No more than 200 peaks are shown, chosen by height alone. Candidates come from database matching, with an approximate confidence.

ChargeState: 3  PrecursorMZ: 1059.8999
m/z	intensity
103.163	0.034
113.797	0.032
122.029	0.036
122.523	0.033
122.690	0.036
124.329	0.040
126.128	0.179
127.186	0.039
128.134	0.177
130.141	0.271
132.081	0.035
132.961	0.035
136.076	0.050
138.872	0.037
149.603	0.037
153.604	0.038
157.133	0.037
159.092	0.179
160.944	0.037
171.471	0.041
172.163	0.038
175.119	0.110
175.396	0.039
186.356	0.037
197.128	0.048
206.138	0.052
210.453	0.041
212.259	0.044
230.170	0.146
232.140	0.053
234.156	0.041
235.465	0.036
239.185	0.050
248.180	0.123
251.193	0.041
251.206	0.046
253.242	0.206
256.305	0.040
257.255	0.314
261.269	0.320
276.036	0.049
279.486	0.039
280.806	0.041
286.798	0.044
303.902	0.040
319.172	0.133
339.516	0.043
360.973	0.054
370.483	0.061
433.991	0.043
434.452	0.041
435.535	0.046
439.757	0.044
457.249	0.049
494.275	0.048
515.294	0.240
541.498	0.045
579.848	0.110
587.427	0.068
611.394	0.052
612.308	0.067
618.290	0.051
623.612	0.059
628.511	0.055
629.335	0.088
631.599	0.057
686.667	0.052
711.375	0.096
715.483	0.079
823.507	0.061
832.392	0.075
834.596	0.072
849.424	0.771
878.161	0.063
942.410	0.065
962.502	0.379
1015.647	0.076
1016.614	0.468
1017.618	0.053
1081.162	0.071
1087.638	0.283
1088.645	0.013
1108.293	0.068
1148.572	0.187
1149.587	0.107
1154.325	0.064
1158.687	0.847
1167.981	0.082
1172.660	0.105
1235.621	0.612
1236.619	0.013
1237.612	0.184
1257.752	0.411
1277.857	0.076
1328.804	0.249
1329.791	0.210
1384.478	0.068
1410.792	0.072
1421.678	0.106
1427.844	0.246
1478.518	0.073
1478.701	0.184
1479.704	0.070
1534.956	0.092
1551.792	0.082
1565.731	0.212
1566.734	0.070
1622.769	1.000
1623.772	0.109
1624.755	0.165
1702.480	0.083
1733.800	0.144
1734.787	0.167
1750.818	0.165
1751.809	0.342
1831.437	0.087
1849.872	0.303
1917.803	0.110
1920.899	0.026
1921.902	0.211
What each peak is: tag reporter = 126.128, tag reporter = 128.134, tag reporter = 130.141, imm Y = 136.076, imm W = 159.092, y1 = 175.119, PV internal = 197.128, intact tag = 230.170, y2 = 232.140, y3 = 319.172, y5 = 515.294, b7++ = 579.848, b1 = 587.427, y6-NH3 = 612.308, y6 = 629.335, b2 = 715.483, y8-NH3 = 832.392, y8 = 849.424, y9 = 962.502, b5 = 1016.614, b5 M+1 = 1017.618, b6 = 1087.638, b6 M+1 = 1088.645, y10 = 1148.572, b7 = 1158.687, y11 = 1235.621, y11 M+1 = 1236.619, b8 = 1257.752, b9 = 1328.804, y12 = 1421.678, b10 = 1427.844, y13 = 1478.701, y13 M+1 = 1479.704, y14 = 1565.731, y14 M+1 = 1566.734, y15 = 1622.769, y15 M+1 = 1623.772, y16-NH3 = 1733.800, y16 = 1750.818, y16 M+1 = 1751.809, y17 = 1849.872, y18 = 1920.899
Call: [+229.1629]-K[+229.1629]QVSDAAVAVQGSGWSWLGYNPVSGR
Confidence: 99%
Theoretical neutral mass: 3176.6773 Da; Explained intensity: 62%; Cleavages seen: 21 of 25; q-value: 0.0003; Order taken from the database: V3-D5, G19-Y20, P22-V23

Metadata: Species sampled: Mytilus galloprovincialis. Sample details: run type: fraction series; material: gills; mixed conditions: control, solvent control (acetone) and TDCPP 10 µg/L at 7 and 28 days; extract: high pH reversed-phase peptide fraction; fraction: fraction 8. Digestion protease: trypsin. Mass spectrometer used: LTQ Orbitrap Elite.